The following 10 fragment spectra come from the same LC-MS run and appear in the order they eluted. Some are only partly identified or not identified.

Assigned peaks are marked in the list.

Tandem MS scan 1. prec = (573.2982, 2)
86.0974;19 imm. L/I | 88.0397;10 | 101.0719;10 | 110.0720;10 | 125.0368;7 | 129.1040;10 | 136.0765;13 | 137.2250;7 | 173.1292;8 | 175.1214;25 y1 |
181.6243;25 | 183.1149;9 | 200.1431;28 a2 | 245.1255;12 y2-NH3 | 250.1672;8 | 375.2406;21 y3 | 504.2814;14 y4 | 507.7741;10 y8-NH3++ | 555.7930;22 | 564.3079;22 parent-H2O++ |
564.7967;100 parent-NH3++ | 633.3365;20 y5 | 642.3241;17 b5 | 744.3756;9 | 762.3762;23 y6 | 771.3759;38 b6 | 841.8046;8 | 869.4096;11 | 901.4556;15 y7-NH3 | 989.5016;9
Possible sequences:
  NIREEELSR (75%)
Neutral mass: 1144.582 Da

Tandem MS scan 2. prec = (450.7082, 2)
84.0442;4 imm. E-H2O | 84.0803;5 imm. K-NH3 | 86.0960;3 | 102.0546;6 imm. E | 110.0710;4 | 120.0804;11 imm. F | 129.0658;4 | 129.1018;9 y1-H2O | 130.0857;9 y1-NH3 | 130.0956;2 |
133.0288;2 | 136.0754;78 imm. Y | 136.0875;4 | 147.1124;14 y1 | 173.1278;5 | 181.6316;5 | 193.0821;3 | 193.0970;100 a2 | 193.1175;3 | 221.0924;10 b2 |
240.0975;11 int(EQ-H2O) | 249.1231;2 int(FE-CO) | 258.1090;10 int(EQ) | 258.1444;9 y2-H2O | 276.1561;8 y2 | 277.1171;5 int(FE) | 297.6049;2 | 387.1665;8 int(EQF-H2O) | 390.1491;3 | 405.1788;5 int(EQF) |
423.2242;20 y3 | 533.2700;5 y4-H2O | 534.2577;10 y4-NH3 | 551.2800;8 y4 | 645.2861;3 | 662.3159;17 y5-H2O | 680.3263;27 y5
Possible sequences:
  GYEQFEK (90%)
Bonds covered: 5 of 6; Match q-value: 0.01; Neutral mass: 899.402 Da

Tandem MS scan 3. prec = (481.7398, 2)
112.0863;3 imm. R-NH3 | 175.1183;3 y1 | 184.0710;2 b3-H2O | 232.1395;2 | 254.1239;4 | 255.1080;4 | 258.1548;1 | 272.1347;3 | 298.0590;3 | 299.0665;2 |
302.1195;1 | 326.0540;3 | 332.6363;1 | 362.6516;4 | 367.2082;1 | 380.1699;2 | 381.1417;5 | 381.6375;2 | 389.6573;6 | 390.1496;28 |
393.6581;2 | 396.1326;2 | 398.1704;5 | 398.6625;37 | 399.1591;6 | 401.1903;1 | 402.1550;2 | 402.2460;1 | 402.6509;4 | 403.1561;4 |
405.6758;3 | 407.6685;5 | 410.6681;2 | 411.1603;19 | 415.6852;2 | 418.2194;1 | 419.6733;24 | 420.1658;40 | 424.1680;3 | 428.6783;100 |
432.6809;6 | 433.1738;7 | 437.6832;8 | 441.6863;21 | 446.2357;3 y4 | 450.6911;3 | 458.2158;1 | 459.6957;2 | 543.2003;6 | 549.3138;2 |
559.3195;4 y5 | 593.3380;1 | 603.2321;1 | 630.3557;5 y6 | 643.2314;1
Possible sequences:
  GSGMALSSPR (65%)
Neutral mass: 961.465 Da

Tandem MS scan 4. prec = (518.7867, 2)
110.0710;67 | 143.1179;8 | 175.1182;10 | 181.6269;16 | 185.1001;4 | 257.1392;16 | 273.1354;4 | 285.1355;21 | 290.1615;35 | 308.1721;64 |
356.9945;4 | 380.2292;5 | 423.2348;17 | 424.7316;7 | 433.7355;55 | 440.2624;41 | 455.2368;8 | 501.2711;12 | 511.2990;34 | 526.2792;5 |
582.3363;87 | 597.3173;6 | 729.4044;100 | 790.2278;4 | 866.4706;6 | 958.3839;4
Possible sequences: no peptide assigned
Neutral mass: 1035.559 Da

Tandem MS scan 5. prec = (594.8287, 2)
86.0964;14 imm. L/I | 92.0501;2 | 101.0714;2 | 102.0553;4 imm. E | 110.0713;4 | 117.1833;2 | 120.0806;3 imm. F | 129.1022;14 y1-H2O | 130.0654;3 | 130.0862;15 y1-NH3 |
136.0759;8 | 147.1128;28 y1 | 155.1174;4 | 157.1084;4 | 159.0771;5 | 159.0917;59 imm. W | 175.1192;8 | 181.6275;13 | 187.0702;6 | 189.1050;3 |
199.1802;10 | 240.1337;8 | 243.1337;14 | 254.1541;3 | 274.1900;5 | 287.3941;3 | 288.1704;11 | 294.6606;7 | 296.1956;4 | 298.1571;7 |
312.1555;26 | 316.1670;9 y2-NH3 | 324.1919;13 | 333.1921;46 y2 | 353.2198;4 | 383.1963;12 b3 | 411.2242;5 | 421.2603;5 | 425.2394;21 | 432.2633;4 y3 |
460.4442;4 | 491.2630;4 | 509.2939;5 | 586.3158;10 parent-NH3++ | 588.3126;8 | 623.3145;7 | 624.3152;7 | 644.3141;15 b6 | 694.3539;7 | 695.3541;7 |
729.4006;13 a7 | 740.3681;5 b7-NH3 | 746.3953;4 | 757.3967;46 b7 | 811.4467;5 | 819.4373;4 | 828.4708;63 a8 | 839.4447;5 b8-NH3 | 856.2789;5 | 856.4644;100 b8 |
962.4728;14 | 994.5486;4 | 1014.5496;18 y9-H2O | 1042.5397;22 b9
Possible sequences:
  RPEFGGLVWK (85%)
Bonds covered: 5 of 9; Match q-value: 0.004; Neutral mass: 1187.643 Da

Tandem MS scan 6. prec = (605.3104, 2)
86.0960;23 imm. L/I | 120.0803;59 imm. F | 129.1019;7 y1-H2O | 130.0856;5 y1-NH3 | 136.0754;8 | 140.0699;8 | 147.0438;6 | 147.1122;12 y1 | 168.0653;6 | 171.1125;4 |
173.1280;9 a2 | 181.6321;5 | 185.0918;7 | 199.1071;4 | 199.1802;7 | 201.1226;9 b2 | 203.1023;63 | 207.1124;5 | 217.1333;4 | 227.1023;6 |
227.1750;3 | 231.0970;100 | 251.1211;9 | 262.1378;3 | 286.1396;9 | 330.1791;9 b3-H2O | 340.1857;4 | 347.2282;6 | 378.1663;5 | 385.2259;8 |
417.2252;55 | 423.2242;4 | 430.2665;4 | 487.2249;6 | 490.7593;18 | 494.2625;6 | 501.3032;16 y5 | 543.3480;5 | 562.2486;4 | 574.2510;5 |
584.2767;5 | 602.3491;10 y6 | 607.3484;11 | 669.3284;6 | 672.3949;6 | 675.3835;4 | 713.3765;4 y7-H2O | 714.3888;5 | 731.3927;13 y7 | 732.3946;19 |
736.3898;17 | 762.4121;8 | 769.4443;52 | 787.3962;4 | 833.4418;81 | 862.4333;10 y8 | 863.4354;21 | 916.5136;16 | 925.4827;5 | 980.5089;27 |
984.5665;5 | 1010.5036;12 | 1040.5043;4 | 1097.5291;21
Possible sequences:
  LSFMETPSGIK (90%)
Bonds covered: 6 of 10; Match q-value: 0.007; Neutral mass: 1208.606 Da

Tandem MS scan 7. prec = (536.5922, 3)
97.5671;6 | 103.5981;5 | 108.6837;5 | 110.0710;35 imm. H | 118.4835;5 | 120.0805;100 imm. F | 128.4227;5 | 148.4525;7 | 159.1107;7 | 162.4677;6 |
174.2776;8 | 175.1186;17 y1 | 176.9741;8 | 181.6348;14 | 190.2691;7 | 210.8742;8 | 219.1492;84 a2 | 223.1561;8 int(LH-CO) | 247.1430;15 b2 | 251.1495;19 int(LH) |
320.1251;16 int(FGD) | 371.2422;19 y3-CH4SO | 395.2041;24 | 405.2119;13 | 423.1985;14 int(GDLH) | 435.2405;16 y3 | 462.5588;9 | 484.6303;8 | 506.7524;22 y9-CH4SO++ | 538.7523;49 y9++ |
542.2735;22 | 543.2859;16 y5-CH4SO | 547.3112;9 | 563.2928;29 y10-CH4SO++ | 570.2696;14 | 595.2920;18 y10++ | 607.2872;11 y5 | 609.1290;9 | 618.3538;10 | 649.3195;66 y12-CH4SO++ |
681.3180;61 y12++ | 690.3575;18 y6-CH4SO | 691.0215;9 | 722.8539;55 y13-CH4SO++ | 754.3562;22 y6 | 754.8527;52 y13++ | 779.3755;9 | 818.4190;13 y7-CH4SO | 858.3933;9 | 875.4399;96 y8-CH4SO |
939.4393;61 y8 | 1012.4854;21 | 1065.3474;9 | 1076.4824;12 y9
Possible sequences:
  VFGDLHGQFGDLM[Oxidation]R (99%)
Bonds covered: 9 of 13; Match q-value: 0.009; Neutral mass: 1606.755 Da

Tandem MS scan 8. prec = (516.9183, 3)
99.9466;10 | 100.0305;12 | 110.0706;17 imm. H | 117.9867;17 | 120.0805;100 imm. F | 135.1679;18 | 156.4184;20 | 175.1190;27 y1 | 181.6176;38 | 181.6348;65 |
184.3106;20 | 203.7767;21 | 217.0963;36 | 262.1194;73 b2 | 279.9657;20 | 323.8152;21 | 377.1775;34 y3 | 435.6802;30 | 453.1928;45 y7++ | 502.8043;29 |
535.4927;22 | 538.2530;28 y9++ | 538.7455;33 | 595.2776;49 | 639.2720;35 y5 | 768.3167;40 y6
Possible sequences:
  FNVLGLHEFDSDR (98%)
Bonds covered: 7 of 12; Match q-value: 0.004; Neutral mass: 1547.733 Da

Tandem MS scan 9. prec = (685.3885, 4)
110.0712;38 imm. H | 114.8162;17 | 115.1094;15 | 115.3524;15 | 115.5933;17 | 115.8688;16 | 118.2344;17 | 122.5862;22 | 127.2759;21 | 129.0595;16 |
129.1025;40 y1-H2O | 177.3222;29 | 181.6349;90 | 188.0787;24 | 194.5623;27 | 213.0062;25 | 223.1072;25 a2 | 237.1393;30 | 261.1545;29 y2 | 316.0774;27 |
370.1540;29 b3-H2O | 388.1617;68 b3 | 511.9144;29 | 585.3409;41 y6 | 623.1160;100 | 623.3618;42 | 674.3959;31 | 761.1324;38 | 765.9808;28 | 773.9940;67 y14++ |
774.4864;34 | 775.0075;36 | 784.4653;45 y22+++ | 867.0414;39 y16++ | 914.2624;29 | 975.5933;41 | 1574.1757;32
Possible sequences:
  SYHAFLASESVIKQIPRLLGPGLNK (60%)
Neutral mass: 2737.525 Da

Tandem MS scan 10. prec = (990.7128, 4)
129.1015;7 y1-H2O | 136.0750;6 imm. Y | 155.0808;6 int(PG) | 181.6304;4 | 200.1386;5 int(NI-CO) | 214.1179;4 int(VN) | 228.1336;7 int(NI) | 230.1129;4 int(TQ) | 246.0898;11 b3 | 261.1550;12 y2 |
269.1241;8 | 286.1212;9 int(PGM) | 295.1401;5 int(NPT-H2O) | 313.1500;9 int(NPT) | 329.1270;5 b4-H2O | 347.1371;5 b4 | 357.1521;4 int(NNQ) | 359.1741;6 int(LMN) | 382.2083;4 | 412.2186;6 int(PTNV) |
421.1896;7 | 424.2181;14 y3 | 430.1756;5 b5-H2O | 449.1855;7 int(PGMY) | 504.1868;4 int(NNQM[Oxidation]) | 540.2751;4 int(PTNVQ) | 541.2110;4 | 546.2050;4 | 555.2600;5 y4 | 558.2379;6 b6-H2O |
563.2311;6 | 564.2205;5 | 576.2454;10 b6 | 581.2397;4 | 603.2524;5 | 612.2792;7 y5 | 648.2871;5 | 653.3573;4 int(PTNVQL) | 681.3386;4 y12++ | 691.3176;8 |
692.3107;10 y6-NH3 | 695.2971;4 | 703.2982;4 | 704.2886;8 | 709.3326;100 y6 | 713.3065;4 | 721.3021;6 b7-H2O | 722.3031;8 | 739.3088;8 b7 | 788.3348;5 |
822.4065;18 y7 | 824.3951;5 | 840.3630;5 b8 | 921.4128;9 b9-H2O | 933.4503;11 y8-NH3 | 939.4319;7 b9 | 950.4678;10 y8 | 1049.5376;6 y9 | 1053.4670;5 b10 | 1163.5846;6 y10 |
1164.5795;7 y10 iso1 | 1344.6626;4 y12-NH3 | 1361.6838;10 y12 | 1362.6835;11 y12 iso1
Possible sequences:
  MGGTTQYTVNNQM[Oxidation]VNATLMNIADNPTNVQLPGMYNK (45%)
  MGGTTQYTVNNQMVNATLM[Oxidation]NIADNPTNVQLPGMYNK (45%)
The site of the modification is ambiguous.
Neutral mass: 3958.822 Da

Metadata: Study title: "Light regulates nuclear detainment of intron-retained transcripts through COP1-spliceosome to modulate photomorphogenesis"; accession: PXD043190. Species of origin: Arabidopsis thaliana. The study asks how light and the E3 ligase COP1 control intron retention and nuclear detainment of intron-retained transcripts through the spliceosome during Arabidopsis seedling photomorphogenesis. For this proteomics part, tagged dominant cop1-6 suppressor proteins (DCS1–DCS6) were immunoprecipitated from overexpression lines, and co-purified proteins were identified to define the DCS interactomes and their links to the spliceosome. The sample: genotype: DCS3 overexpression (HA tag); treatment: immunoprecipitation bait DCS3 (HA tag). The sample was digested using trypsin. Fragmentation by HCD; spectra measured on Orbitrap Fusion.